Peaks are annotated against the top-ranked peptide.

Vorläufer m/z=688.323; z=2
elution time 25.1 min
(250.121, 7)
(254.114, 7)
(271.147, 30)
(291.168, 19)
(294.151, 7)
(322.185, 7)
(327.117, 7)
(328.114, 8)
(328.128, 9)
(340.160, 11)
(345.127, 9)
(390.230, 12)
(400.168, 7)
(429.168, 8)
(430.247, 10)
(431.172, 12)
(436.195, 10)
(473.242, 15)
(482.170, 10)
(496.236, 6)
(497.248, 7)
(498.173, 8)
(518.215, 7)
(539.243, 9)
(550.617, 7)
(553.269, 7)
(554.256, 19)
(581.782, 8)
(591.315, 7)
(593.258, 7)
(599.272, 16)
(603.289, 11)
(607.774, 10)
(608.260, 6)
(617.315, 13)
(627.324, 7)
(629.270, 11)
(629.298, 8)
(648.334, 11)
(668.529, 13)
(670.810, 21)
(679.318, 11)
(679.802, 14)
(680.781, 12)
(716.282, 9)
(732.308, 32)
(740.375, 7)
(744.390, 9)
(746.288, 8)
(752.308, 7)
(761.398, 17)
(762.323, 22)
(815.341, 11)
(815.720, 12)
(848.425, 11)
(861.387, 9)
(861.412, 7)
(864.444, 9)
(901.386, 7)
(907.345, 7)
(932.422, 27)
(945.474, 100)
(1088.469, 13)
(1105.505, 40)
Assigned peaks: 291.17 = y3, 390.23 = y4, 761.40 = y7, 848.43 = y8, 945.47 = y9, 473.24 = y9^2, 1105.51 = y10, 553.27 = y10^2, 431.17 = b4, 752.31 = b7, 1088.47 = y10-17, 254.11 = b3-17, 679.32 = p-18^2, 679.80 = p-17^2
Best match: NGVC(cam)PSHFSVGSK (99%)
Formula: C58H90N18O19S
Observed mass: 1374.631 Da
Order not fixed by the main ion series: N1-V3, F8-S9, G11-K13

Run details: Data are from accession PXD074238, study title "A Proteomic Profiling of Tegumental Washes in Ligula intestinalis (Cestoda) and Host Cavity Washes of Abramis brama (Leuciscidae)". The study characterises the host–parasite interface between Ligula intestinalis plerocercoids and their fish host, the common bream. Proteomes of tegumental washes from the parasite surface and of body cavity washes from infected and uninfected bream were compared, with each sample run in duplicate. Conditions of this sample: extract: PBS wash with protease inhibitors. The proteins had been digested by trypsin. What were the spectra measured on? timsTOF Pro.